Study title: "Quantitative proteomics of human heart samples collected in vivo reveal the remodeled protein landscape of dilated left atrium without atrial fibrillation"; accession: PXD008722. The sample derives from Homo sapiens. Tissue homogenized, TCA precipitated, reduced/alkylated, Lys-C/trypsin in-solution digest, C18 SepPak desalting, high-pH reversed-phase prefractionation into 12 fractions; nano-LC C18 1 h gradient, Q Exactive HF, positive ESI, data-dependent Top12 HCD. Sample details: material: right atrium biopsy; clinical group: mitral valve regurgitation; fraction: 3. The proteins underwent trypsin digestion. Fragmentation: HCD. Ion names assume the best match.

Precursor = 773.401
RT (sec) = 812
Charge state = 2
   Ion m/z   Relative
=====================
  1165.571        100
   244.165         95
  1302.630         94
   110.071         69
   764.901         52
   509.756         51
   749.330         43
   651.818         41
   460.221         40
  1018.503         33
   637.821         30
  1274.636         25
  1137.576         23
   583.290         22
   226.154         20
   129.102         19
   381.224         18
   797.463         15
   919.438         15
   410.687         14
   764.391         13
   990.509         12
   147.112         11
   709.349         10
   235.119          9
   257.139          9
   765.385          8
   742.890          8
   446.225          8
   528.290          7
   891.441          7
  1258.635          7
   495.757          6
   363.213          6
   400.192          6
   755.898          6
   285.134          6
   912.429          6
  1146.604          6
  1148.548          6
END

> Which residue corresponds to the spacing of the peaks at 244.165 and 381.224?
The gap is 137.059, which matches histidine (H), residue mass 137.059.

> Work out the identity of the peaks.
y1 +K: 147.112
y2 +P: 244.165
y3 +H: 381.224
y4 +F: 528.290
y7 +AVV: 797.463
y10 +PHD: 1146.604
b3 +REN: 400.192
b6 +PHD: 749.330
b7(2+) +A: 410.687
b8 +V: 919.438
b8(2+): 460.221
b9 +V: 1018.503
b9(2+): 509.756
b10 +F: 1165.571
b10(2+): 583.290
b11 +H: 1302.630
b11(2+): 651.818
y1-18: 129.102
y2-18: 226.154
y3-18: 363.213
b10-17: 1148.548
a8: 891.441
a9: 990.509
a10: 1137.576
a11: 1274.636
parent-18(2+): 764.391
internal-PH: 235.119
internal-FH-28: 257.139
internal-FH: 285.134
imm(H): 110.071

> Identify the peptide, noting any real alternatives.
RENPHDAVVFHPK
Assignment confidence: 99%
Other possibilities: none close

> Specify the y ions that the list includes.
y1, y2, y3, y4, y7 and y10.